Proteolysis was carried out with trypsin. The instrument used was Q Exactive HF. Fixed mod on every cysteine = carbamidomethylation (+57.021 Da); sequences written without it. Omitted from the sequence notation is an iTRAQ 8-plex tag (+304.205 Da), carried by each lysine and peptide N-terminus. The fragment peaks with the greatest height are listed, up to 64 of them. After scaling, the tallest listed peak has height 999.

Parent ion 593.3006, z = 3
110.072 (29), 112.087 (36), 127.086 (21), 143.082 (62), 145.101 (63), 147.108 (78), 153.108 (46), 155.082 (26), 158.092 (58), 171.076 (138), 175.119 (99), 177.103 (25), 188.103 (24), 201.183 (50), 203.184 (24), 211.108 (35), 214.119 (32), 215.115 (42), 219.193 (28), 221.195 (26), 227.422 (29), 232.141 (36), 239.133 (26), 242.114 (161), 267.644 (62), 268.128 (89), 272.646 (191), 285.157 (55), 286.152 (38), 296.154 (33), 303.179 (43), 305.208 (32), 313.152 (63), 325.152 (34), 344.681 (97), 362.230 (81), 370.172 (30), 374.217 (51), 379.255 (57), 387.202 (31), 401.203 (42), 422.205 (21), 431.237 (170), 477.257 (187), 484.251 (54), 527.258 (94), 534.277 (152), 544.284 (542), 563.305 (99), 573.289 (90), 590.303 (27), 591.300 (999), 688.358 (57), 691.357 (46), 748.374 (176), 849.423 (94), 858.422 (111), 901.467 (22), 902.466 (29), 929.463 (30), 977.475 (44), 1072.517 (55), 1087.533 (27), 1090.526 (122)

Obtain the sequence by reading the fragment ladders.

Taking the precursor at m/z 593.3006 with its charge of 3+, we get a neutral mass of 1776.880 Da.

The y series goes from the C-terminus, and its starting value is water plus a proton (19.018):
y1 175.119: +156.101 = R
y2 232.141: +57.022 = G
y3 303.179: +71.038 = A
y4 374.217: +71.038 = A
y5 431.237: +57.020 = G
y6 544.284: +113.047 = P(+15.99)
y7 691.357: +147.073 = F
y8 748.374: +57.017 = G
y9 849.423: +101.049 = T
y(n) 977.475: +128.052 = maybe Q, or A + G; order not shown
y(n) 1090.526: +113.051 = P(+15.99)
Between the last y ion and the whole peptide (MH+): 687.36 = an open gap

Here is the b series, read from the N-terminus and starting from a proton (1.007):
b1 362.230: +361.223 = G with the terminal +304.21
b2 477.257: +115.027 = D
b3 534.277: +57.020 = G
b4 591.300: +57.023 = G
b5 688.358: +97.058 = P
b(n) 858.422: +170.064 = an open gap
b(n) 929.463: +71.041 = A
b(n) 1087.533: +158.070 = maybe A + S, or G + T; order not shown

Joining the ladders at b 858.422 and y 977.475: 57.00 = G

Matched peptide: GDGGPP(ox)GATGFP(ox)GAAGR. Calculated mass: 1776.870 Da.

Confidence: fairly high
Interpreted peaks: 112.087 imm(R-NH3); 127.086 internal GP-CO; 143.082 internal AA; 155.082 internal GP; 158.092 y1-NH3; 171.076 internal P(ox)G; 175.119 y1; 211.108 internal PP(ox); 215.115 y2-NH3; 232.141 y2; 242.114 internal P(ox)GA; 268.128 internal GPP(ox); 272.646 y6(2+); 286.152 y3-NH3; 303.179 y3; 313.152 internal P(ox)GAA; 325.152 internal GGPP(ox); 362.230 b1; 370.172 internal P(ox)GAAG; 374.217 y4; 431.237 y5; 477.257 b2; 527.258 y6-NH3; 534.277 b3; 544.284 y6; 563.305 a4; 573.289 b4-H2O; 591.300 b4; 688.358 b5; 691.357 y7; 748.374 y8; 849.423 y9; 858.422 b7; 901.467 a8; 929.463 b8; 977.475 y11; 1072.517 y12-H2O; 1087.533 b10; 1090.526 y12